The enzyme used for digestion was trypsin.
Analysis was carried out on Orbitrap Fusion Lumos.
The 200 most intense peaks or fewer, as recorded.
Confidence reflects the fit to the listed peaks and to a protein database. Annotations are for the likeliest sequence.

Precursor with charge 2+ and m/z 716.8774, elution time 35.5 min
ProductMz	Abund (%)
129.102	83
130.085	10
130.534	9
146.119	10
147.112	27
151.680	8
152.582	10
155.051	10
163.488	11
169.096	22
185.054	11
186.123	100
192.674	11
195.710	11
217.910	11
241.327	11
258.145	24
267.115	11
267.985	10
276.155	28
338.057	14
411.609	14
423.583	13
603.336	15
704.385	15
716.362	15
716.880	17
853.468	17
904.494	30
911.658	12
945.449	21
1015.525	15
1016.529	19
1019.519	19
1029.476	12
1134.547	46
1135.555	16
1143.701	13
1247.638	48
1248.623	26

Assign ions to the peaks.
147.112 [y1 +K] | 276.155 [y2 +E] | 603.336 [y5 +DVI] | 704.385 [y6 +T] | 904.494 [y8 +SI] | 1019.519 [y9 +D] | 1134.547 [y10 +D] | 1247.638 [y11 +L] | 186.123 [b2 +GK] | 945.449 [b9] | 129.102 [y1-H2O] | 130.085 [y1-NH3] | 258.145 [y2-H2O] | 169.096 [b2-NH3] | 716.880 [parent²⁺] | 1135.555 [y10 13C]

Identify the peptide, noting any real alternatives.
GKLDDSITDVIEK (0.99)

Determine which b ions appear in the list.
b2 and b9.